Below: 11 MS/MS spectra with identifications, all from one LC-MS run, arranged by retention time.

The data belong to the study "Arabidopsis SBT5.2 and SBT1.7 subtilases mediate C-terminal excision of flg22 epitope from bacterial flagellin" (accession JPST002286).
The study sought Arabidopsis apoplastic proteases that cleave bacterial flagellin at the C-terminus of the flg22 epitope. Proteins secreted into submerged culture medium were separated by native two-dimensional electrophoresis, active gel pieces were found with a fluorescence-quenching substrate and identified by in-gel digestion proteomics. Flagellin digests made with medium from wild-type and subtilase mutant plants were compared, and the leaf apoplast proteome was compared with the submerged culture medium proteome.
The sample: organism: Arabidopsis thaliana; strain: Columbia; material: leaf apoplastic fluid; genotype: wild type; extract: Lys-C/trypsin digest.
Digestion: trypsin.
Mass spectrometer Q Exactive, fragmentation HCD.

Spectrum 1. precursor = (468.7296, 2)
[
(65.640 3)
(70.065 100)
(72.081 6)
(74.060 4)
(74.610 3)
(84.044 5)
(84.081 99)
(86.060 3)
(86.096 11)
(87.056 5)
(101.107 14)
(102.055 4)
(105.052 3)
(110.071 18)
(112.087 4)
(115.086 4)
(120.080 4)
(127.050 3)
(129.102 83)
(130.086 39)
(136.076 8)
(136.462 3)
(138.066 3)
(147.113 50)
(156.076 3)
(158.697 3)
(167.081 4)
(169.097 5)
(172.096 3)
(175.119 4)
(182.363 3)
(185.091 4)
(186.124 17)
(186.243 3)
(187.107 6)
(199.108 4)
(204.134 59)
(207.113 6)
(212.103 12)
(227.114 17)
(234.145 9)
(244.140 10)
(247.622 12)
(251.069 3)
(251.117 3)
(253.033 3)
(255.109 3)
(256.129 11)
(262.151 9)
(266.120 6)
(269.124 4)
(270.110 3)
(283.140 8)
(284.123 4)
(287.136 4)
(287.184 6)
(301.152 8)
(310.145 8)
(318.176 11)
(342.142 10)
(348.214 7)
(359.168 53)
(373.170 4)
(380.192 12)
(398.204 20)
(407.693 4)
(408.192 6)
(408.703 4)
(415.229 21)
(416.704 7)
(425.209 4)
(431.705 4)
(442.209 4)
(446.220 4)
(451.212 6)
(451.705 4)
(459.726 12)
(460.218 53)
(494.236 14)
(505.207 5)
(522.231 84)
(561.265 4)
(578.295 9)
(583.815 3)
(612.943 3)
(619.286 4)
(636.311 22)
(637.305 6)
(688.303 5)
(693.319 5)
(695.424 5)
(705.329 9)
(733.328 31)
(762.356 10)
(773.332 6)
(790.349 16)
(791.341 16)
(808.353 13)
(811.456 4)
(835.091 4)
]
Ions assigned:
m/z 147.11: y1 +K
m/z 204.13: y2 +G
m/z 318.18: y3 +N
m/z 415.23: y4 +P
m/z 578.30: y5 +Y
m/z 693.32: y6 +D
m/z 425.21: y7^2+ +R
m/z 244.14: b2 +SR
m/z 359.17: b3 +D
m/z 522.23: b4 +Y
m/z 619.29: b5 +P
m/z 310.15: b5^2+
m/z 733.33: b6 +N
m/z 790.35: b7 +G
m/z 129.10: y1-H2O
m/z 130.09: y1-NH3
m/z 186.12: y2-H2O
m/z 187.11: y2-NH3
m/z 301.15: y3-NH3
m/z 398.20: y4-NH3
m/z 561.27: y5-NH3
m/z 416.70: y7-NH3^2+
m/z 227.11: b2-NH3
m/z 342.14: b3-NH3
m/z 505.21: b4-NH3
m/z 494.24: a4
m/z 705.33: a6
m/z 762.36: a7
m/z 459.73: precursor-H2O^2+
m/z 460.22: precursor-NH3^2+
m/z 212.10: internal-PN
m/z 269.12: internal-PNG
m/z 70.07: imm. P
m/z 84.08: imm. K-NH3
m/z 87.06: imm. N
m/z 101.11: imm. K
m/z 112.09: imm. R-NH3
m/z 136.08: imm. Y
Best hit: SRDYPNGK
How sure: 99%
Could also be: none found
Share of listed intensity explained: 73%

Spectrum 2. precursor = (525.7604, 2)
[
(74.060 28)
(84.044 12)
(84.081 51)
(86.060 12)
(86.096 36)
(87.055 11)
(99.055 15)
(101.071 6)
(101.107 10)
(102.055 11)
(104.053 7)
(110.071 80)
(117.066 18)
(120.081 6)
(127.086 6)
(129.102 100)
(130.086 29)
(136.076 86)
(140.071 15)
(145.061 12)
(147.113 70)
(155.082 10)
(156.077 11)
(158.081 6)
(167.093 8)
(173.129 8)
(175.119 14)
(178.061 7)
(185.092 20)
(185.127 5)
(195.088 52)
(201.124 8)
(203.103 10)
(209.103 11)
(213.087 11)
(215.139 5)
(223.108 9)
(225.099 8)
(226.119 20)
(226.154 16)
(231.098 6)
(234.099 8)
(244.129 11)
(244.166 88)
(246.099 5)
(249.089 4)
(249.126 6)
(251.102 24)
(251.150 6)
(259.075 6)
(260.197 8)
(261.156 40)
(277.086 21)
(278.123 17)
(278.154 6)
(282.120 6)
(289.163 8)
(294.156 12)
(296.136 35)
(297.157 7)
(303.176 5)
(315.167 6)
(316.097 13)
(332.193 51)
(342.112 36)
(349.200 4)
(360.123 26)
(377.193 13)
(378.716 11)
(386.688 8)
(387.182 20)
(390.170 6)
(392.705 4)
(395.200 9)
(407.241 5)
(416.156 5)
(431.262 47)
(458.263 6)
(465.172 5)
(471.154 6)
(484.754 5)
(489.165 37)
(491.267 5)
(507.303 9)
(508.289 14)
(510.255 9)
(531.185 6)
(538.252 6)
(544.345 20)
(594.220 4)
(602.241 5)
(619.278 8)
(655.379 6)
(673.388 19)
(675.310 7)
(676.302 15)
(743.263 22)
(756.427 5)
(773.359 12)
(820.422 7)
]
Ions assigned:
m/z 147.11: y1 +K
m/z 261.16: y2 +N
m/z 332.19: y3 +A
m/z 431.26: y4 +V
m/z 544.35: y5 +I
m/z 673.39: y6 +E
m/z 820.42: y7 +M[+15.9949]
m/z 231.10: b2 +ET
m/z 129.10: y1-H2O
m/z 130.09: y1-NH3
m/z 244.13: y2-NH3
m/z 315.17: y3-NH3
m/z 655.38: y6-H2O
m/z 756.43: y7-CH4SO
m/z 213.09: b2-H2O
m/z 360.12: b3-H2O
m/z 489.17: b4-H2O
m/z 102.06: a1
m/z 203.10: a2
m/z 390.17: internal-M[+15.9949]EI
m/z 74.06: imm. T
m/z 84.04: imm. E-H2O
m/z 84.08: imm. K-NH3
m/z 86.10: imm. L/I
m/z 87.06: imm. N
m/z 101.11: imm. K
m/z 104.05: imm. M
Best hit: ETM[+15.9949]EIVANK
How sure: 99%
Could also be: none found
Share of listed intensity explained: 40%

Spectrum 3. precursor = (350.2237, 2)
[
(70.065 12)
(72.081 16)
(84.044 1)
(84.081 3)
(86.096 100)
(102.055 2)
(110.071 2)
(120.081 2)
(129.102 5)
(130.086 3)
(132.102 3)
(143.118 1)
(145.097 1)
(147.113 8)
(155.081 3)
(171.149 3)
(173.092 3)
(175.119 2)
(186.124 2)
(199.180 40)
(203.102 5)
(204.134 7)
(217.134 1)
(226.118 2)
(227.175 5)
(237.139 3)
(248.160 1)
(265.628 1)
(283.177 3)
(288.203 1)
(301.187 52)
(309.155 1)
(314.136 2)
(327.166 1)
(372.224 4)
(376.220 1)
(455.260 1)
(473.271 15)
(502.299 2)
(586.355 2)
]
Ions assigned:
m/z 147.11: y1 +K
m/z 248.16: y2 +T
m/z 376.22: y4 +GA
m/z 473.27: y5 +P
m/z 237.14: y5^2+
m/z 586.36: y6 +L
m/z 227.18: b2 +LL
m/z 129.10: y1-H2O
m/z 130.09: y1-NH3
m/z 301.19: y3-H2O
m/z 455.26: y5-H2O
m/z 199.18: a2
m/z 145.10: internal-AT-CO
m/z 155.08: internal-PG
m/z 173.09: internal-AT
m/z 226.12: internal-PGA
m/z 327.17: internal-PGAT
m/z 70.07: imm. P
m/z 84.08: imm. K-NH3
m/z 86.10: imm. L/I
Best hit: LLPGATK
How sure: 98%
Could also be: none found
Share of listed intensity explained: 81%

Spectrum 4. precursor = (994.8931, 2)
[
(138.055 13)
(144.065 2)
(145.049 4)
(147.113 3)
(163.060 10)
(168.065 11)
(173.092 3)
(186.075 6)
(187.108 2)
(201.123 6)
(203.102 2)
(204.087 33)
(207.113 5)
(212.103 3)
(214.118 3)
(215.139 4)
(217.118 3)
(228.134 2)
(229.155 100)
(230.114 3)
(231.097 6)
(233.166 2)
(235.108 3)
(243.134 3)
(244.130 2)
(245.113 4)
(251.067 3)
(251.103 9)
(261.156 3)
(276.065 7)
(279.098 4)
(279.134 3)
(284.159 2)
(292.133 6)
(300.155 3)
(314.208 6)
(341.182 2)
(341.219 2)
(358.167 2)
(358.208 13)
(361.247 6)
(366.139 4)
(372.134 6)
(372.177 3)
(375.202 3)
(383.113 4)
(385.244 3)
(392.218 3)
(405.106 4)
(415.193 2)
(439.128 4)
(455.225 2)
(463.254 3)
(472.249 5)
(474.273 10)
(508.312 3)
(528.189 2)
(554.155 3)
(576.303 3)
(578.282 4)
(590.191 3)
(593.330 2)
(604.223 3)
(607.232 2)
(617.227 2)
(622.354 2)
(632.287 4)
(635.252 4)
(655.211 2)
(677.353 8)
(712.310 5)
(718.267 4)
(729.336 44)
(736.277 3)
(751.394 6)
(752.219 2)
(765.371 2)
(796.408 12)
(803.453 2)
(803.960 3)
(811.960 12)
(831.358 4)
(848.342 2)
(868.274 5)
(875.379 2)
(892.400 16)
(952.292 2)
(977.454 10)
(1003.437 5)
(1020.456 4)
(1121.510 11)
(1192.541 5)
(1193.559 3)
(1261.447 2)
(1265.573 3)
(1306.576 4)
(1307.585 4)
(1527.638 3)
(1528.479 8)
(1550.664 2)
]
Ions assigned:
m/z 147.11: y1 +K
m/z 261.16: y2 +N
m/z 358.21: y3 +P
m/z 472.25: y4 +N
m/z 632.29: y5 +C[+57.0215]
m/z 729.34: y6 +P
m/z 892.40: y7 +Y
m/z 1020.46: y8 +Q
m/z 1121.51: y9 +T
m/z 1192.54: y10 +A
m/z 1306.58: y11 +N
m/z 1550.66: y13 +DE
m/z 279.10: b2 +DY
m/z 439.13: b3 +C[+57.0215]
m/z 554.16: b4 +D
m/z 868.27: b7 +ENA
m/z 244.13: y2-NH3
m/z 341.18: y3-NH3
m/z 455.23: y4-NH3
m/z 712.31: y6-NH3
m/z 875.38: y7-NH3
m/z 1003.44: y8-NH3
m/z 952.29: b8-NH3
m/z 251.10: a2
m/z 372.13: internal-PC[+57.0215]N
m/z 405.11: internal-C[+57.0215]DE
m/z 415.19: internal-NATQ
m/z 1307.59: y11 M+1
Best hit: DYC[+57.0215]DENATQYPC[+57.0215]NPNK
How sure: 99%
Could also be: none found
Share of listed intensity explained: 29%

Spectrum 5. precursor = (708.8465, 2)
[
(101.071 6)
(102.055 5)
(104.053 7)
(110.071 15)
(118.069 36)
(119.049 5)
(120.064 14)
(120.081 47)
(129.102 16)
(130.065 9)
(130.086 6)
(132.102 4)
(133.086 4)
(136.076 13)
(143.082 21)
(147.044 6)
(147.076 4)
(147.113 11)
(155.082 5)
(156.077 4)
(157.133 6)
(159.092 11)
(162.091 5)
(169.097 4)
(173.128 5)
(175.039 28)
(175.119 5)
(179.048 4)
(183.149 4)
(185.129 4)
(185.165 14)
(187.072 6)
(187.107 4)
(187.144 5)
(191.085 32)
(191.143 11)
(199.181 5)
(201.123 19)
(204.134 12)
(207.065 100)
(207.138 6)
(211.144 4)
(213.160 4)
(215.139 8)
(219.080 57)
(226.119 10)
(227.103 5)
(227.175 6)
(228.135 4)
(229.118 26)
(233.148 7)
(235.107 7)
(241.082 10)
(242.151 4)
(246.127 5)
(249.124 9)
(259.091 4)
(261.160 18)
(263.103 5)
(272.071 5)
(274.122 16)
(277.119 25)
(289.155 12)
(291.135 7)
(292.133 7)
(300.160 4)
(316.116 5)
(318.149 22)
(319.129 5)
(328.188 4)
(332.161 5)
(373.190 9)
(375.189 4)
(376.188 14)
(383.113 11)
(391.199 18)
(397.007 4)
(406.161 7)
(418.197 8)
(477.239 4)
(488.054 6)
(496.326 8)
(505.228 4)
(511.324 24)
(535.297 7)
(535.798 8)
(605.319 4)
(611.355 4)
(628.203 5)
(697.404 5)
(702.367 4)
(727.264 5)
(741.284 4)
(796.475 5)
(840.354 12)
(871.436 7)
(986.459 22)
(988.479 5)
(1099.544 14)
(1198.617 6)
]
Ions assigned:
m/z 147.11: y1 +K
m/z 496.33: y4 +HVL
m/z 611.36: y5 +D
m/z 871.44: y7 +ME
m/z 986.46: y8 +D
m/z 1099.54: y9 +I
m/z 1198.62: y10 +V
m/z 219.08: b2 +SM
m/z 318.15: b3 +V
m/z 129.10: y1-H2O
m/z 130.09: y1-NH3
m/z 191.09: a2
m/z 102.06: imm. E
m/z 104.05: imm. M
m/z 110.07: imm. H
Best hit: SMVIDMEDHVLK
How sure: 99%
Could also be: none found
Share of listed intensity explained: 22%

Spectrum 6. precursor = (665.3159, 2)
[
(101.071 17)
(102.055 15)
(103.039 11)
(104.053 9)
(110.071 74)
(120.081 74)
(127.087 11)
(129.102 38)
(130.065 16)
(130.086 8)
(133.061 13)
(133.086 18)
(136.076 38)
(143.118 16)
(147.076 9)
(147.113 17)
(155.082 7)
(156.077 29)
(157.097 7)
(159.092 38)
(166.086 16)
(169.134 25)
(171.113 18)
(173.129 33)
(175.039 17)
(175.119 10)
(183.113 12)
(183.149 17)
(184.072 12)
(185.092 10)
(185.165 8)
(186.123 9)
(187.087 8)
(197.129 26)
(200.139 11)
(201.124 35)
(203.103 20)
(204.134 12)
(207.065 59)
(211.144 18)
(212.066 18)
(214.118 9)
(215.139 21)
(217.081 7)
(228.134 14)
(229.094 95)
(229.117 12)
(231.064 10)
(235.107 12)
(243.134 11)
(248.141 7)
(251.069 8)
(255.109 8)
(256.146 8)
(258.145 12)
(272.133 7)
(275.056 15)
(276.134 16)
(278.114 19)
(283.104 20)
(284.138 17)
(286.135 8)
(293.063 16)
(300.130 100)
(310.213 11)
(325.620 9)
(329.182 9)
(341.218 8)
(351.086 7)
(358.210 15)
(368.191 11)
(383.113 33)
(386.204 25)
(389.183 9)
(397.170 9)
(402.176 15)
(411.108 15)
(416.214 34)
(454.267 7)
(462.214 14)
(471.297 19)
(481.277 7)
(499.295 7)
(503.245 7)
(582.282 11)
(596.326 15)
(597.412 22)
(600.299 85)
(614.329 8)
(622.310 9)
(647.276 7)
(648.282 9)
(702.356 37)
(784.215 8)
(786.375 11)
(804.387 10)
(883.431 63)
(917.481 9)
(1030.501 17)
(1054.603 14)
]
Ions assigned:
m/z 147.11: y1 +K
m/z 204.13: y2 +G
m/z 416.21: y4 +PD
m/z 503.25: y5 +S
m/z 600.30: y6 +P
m/z 786.38: y7 +W
m/z 883.43: y8 +P
m/z 1030.50: y9 +F
m/z 229.09: b2 +NN
m/z 300.13: b3 +A
m/z 129.10: y1-H2O
m/z 130.09: y1-NH3
m/z 186.12: y2-H2O
m/z 212.07: b2-NH3
m/z 283.10: b3-NH3
m/z 272.13: a3
m/z 397.17: internal-PSPD
m/z 120.08: imm. F
m/z 159.09: imm. W
Best hit: NNAFPWPSPDGK
How sure: 99%
Could also be: none found
Share of listed intensity explained: 35%

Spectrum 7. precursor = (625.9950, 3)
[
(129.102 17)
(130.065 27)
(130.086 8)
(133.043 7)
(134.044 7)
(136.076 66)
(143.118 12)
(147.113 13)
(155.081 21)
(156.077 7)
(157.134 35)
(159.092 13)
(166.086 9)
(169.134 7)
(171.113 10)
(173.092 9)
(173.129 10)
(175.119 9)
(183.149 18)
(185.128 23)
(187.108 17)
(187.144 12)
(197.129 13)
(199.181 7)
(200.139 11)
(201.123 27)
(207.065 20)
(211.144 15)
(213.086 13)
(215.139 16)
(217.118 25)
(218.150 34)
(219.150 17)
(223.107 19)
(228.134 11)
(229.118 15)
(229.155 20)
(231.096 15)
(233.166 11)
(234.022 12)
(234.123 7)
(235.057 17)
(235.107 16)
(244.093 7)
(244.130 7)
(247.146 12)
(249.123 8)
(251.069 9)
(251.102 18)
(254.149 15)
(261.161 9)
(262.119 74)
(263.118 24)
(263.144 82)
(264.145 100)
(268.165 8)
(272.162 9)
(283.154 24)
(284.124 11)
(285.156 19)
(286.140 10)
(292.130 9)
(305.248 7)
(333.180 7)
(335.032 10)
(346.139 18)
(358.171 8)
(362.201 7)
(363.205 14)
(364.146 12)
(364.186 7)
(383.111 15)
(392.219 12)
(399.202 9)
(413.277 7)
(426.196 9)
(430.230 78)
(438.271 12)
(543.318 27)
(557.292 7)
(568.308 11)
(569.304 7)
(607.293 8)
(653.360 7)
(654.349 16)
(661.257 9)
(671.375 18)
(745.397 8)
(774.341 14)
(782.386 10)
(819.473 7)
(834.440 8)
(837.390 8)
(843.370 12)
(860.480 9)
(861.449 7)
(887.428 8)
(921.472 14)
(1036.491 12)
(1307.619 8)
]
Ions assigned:
m/z 147.11: y1 +K
m/z 218.15: y2 +A
m/z 333.18: y3 +D
m/z 430.23: y4 +P
m/z 543.32: y5 +L
m/z 272.16: y5^2+
m/z 671.38: y6 +Q
m/z 834.44: y7 +Y
m/z 921.47: y8 +S
m/z 1036.49: y9 +D
m/z 1307.62: y12 +GDV
m/z 185.13: b2 +AI
m/z 129.10: y1-H2O
m/z 130.09: y1-NH3
m/z 200.14: y2-H2O
m/z 201.12: y2-NH3
m/z 653.36: y6-H2O
m/z 654.35: y6-NH3
m/z 438.27: b5-H2O
m/z 157.13: a2
m/z 284.12: internal-PDA
m/z 286.14: internal-IGD
m/z 136.08: imm. Y
Best hit: AIIGTIGDVDSYQLPDAK
How sure: 99%
Could also be: none found
Share of listed intensity explained: 29%

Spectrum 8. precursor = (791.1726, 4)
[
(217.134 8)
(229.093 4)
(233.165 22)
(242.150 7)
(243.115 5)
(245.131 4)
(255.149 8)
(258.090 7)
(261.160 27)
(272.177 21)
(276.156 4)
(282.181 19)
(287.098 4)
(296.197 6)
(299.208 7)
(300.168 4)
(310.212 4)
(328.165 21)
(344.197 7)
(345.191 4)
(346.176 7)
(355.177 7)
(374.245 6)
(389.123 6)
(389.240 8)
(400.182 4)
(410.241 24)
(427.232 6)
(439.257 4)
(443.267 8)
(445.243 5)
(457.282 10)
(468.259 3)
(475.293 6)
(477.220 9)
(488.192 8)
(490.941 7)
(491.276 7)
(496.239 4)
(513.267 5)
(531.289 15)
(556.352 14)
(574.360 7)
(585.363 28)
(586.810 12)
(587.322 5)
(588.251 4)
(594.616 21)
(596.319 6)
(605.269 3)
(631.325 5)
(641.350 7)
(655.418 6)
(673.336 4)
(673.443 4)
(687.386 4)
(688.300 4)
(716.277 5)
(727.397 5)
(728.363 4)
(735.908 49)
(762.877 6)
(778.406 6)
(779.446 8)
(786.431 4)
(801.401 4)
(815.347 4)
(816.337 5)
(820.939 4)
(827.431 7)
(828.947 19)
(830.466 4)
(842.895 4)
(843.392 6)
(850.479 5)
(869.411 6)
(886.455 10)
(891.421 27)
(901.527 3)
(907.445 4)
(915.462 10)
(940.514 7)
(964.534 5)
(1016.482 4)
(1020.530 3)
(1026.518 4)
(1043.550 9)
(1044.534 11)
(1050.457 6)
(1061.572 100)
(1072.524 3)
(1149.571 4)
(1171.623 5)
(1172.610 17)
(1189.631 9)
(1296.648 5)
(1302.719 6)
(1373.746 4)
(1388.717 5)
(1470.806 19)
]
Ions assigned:
m/z 276.16: y2 +EK
m/z 389.24: y3 +L
m/z 585.36: y5 +PV
m/z 779.45: y7 +GH
m/z 850.48: y8 +A
m/z 964.53: y9 +N
m/z 1061.57: y10 +P
m/z 531.29: y10^2+
m/z 1189.63: y11 +Q
m/z 1302.72: y12 +I
m/z 1373.75: y13 +A
m/z 687.39: y13^2+
m/z 1470.81: y14 +P
m/z 735.91: y14^2+
m/z 490.94: y14^3+
m/z 828.95: y15^2+ +W
m/z 261.16: b2 +LF
m/z 374.25: b3 +L
m/z 475.29: b4 +T
m/z 574.36: b5 +V
m/z 901.53: b8 +VNN
m/z 1171.62: y11-H2O
m/z 1172.61: y11-NH3
m/z 586.81: y11-NH3^2+
m/z 727.40: y14-NH3^2+
m/z 457.28: b4-H2O
m/z 556.35: b5-H2O
m/z 655.42: b6-H2O
m/z 1388.72: b12-H2O
m/z 233.17: a2
m/z 217.13: internal-PF-CO
m/z 229.09: internal-NN
m/z 242.15: internal-IQ
m/z 245.13: internal-PF
m/z 258.09: internal-C[+57.0215]P
m/z 282.18: internal-PAI
m/z 310.21: internal-PVL
m/z 328.17: internal-VNN
m/z 346.18: internal-PFT
m/z 355.18: internal-WPA
m/z 389.12: internal-NNC[+57.0215]
m/z 410.24: internal-PAIQ
m/z 427.23: internal-VVNN
m/z 439.26: internal-PVLE
m/z 445.24: internal-PFTV
m/z 468.26: internal-WPAI
m/z 477.22: internal-PNAGH
m/z 488.19: internal-VNNC[+57.0215]
m/z 631.33: internal-PFTVW
m/z 491.28: y14^3+ M+1
Best hit: LFLTVVNNC[+57.0215]PFTVWPAIQPNAGHPVLEK
How sure: 99%
Could also be: none found
Share of listed intensity explained: 65%

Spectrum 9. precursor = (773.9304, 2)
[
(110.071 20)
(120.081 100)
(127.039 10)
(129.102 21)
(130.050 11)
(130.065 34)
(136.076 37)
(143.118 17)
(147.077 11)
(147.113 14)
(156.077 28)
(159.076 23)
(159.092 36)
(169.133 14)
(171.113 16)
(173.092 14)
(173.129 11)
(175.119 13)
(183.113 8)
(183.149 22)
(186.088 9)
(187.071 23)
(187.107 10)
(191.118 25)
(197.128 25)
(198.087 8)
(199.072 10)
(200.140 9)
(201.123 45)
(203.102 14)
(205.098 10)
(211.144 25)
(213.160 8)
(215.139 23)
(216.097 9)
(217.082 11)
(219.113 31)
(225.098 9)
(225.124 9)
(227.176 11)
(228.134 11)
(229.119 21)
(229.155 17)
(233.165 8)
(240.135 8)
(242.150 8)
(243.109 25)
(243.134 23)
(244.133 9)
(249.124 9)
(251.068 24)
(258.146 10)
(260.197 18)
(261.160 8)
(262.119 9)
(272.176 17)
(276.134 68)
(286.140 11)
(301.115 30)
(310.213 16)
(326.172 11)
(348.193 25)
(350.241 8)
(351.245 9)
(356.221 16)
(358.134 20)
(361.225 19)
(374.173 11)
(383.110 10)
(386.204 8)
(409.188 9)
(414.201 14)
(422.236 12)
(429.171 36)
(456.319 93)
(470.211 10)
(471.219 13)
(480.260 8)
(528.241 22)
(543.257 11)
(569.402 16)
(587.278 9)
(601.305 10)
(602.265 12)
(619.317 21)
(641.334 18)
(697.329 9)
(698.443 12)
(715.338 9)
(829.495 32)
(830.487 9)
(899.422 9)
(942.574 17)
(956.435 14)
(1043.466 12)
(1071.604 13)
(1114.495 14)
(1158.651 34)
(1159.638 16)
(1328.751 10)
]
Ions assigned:
m/z 147.11: y1 +K
m/z 260.20: y2 +L
m/z 456.32: y4 +PV
m/z 569.40: y5 +I
m/z 698.44: y6 +E
m/z 829.50: y7 +M
m/z 942.57: y8 +I
m/z 1071.60: y9 +E
m/z 1158.65: y10 +S
m/z 1328.75: y12 +GL
m/z 219.11: b2 +FA
m/z 276.13: b3 +G
m/z 129.10: y1-H2O
m/z 587.28: b6-H2O
m/z 191.12: a2
m/z 240.14: internal-GLS-H2O
m/z 242.15: internal-AGL
m/z 258.15: internal-GLS
m/z 310.21: internal-IPV
m/z 374.17: internal-EIM
m/z 120.08: imm. F
Best hit: FAGLSEIMEIPVLK
How sure: 99%
Could also be: none found
Share of listed intensity explained: 32%

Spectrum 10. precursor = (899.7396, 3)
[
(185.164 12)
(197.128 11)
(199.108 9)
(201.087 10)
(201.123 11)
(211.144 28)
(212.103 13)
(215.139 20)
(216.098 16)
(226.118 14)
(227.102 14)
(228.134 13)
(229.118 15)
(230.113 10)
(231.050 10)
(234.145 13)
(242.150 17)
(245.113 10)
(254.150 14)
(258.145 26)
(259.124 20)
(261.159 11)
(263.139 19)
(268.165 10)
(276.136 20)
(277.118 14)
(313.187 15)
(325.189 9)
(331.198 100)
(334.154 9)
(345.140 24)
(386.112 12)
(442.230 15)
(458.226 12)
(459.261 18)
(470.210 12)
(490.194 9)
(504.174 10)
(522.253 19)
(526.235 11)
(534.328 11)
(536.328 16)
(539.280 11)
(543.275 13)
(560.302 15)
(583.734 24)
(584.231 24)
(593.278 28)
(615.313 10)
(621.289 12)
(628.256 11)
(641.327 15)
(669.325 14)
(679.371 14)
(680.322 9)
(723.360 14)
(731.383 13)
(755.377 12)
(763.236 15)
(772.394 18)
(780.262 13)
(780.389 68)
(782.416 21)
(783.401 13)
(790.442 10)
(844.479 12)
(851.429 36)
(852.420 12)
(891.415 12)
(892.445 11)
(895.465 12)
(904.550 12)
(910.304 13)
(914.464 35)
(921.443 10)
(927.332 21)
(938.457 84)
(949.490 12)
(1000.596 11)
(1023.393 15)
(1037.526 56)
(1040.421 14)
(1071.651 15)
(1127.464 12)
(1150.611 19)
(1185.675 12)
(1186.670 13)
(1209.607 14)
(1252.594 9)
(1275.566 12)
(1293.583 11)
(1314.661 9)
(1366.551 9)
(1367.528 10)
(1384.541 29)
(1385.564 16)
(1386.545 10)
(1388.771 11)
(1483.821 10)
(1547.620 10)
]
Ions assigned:
m/z 234.15: y2 +SK
m/z 331.20: y3 +P
m/z 459.26: y4 +Q
m/z 560.30: y5 +T
m/z 723.36: y6 +Y
m/z 780.39: y7 +G
m/z 851.43: y8 +A
m/z 938.46: y9 +S
m/z 1037.53: y10 +V
m/z 1150.61: y11 +L
m/z 780.26: b6
m/z 927.33: b7 +F
m/z 1040.42: b8 +I
m/z 1127.46: b9 +S
m/z 1384.54: b12 +GAE
m/z 1547.62: b13 +Y
m/z 313.19: y3-H2O
m/z 442.23: y4-NH3
m/z 543.28: y5-NH3
m/z 921.44: y9-NH3
m/z 386.11: b3-NH3
m/z 763.24: b6-NH3
m/z 910.30: b7-NH3
m/z 1023.39: b8-NH3
m/z 1366.55: b12-H2O
m/z 1367.53: b12-NH3
m/z 216.10: internal-SGA
m/z 258.15: internal-ISG
m/z 345.14: internal-SGAE
Best hit: QNC[+57.0215]FDDFISGAEYLVSAGYTQPSK
How sure: 99%
Could also be: none found
Share of listed intensity explained: 42%

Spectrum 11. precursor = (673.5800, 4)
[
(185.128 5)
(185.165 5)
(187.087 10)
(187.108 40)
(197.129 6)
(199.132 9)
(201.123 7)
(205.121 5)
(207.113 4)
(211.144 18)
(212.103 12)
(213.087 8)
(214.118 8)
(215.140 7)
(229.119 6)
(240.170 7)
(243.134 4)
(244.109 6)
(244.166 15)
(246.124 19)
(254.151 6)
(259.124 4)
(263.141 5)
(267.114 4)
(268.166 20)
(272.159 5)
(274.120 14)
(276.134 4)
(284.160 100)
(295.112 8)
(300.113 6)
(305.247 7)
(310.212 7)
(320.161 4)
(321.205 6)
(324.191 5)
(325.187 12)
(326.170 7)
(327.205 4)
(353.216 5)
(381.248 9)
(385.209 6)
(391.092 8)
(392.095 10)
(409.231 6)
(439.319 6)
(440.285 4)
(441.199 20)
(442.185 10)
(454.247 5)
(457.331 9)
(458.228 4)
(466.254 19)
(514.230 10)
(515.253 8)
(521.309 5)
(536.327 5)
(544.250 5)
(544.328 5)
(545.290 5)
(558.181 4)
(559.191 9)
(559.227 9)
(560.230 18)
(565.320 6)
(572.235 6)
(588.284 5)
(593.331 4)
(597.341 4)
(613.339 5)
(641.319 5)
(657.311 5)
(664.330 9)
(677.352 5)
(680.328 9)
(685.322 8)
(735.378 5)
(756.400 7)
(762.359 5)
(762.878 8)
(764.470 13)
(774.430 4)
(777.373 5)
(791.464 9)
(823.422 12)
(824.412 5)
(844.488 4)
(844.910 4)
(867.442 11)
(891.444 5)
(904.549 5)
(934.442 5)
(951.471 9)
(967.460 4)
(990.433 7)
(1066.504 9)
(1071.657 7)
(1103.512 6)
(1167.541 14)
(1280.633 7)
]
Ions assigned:
m/z 409.23: y3 +PHR
m/z 205.12: y3^2+
m/z 466.25: y4 +G
m/z 565.32: y5 +V
m/z 823.42: y8 +GSN
m/z 951.47: y9 +Q
m/z 1066.50: y10 +D
m/z 1167.54: y11 +T
m/z 1280.63: y12 +L
m/z 867.44: y16^2+
m/z 274.12: b2 +SW
m/z 934.44: y9-NH3
m/z 246.12: a2
Best hit: SWPDLDMLPLGWLTDQGSNVGPHR
How sure: 90%
Could also be: none found
Share of listed intensity explained: 15%